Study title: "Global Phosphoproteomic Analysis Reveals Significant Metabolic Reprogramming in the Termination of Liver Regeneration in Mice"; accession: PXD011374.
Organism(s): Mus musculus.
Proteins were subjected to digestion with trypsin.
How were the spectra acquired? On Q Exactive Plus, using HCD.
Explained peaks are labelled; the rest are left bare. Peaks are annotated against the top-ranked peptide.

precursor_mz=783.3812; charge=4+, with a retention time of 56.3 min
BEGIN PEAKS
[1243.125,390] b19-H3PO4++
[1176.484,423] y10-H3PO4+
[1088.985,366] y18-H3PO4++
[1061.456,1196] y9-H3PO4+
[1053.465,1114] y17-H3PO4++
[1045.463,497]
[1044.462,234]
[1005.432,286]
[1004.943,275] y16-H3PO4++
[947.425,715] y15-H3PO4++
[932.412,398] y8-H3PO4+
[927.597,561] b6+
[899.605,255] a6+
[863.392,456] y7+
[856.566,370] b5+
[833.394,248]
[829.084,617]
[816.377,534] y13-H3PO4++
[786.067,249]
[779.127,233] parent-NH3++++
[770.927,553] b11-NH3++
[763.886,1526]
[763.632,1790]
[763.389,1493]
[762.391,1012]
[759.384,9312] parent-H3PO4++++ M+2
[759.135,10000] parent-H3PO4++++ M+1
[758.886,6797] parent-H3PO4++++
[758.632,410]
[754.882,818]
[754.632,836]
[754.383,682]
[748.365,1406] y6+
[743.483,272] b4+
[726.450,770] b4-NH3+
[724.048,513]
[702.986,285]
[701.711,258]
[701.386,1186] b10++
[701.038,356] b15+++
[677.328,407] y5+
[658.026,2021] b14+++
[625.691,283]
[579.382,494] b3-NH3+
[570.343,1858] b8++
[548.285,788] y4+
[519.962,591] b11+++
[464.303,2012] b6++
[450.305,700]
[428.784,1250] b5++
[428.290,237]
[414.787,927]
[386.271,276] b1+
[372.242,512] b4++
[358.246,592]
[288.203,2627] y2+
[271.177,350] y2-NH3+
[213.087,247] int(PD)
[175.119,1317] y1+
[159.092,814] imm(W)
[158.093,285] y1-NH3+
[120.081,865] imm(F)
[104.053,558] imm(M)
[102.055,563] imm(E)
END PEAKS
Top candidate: [TMT6plex]-RPLFLAPDFDRWLDES[Phospho]DAEMELR 0.99
Modified residues: a TMT 6/10/11-plex tag on the N-terminus and phosphorylation on S16 | Molecular formula: C134[13C]4H210N34[15N]O44PS | Error: +3.9 ppm | Intensity explained: 79% | Backbone bonds with an ion: 15 of 22 | Protein: Very-long-chain (3R)-3-hydroxyacyl-CoA dehydratase 3 (Hacd3, Q8K2C9) | Location: 99-121 | Precursor neutral mass: 3129.496 Da | Stretches of unproven order: P2-F4, P7-D8, F9-D10, W12-D14, M20-E21